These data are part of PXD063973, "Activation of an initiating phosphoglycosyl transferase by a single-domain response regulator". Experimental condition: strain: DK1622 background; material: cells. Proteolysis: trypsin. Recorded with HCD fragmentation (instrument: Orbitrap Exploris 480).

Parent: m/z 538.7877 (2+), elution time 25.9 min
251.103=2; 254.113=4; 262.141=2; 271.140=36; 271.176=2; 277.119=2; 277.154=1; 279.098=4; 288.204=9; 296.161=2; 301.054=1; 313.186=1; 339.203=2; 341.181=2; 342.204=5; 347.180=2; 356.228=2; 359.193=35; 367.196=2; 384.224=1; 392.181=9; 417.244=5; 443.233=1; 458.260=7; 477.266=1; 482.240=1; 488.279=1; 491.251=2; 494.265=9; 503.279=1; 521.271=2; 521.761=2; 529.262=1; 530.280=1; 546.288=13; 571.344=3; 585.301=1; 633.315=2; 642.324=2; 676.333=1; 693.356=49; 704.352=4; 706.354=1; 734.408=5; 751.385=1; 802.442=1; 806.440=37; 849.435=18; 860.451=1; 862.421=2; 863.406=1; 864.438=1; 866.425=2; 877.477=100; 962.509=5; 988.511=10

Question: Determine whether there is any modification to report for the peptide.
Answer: No reportable modification.

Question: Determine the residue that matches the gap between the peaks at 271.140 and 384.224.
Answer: The spacing of 113.084 matches leucine or isoleucine (L/I), whose residue mass is 113.084.

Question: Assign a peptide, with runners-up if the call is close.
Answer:
1. AQALFEELR (probable)

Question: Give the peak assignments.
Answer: 288.204 (y2) | 417.244 (y3) | 546.288 (y4) | 693.356 (y5) | 347.180 (y5++) | 806.440 (y6) | 877.477 (y7) | 271.140 (b3) | 384.224 (b4) | 271.176 (y2-NH3) | 529.262 (y4-NH3) | 676.333 (y5-NH3) | 860.451 (y7-NH3) | 988.511 (y8-NH3) | 494.265 (y8-H2O++) | 254.113 (b3-NH3) | 367.196 (b4-NH3) | 642.324 (b6-H2O) | 356.228 (a4) | 530.280 (parent-NH3++) | 277.119 (internal FE) | 313.186 (internal QAL)
Probably mixed in: LLDYIVPDK, charge 2, m/z 538.31; its peaks: 262.141 (y2) | 342.204 (b3) | 359.193 (y3) | 458.260 (y4) | 571.344 (y5) | 734.408 (y6) | 849.435 (y7)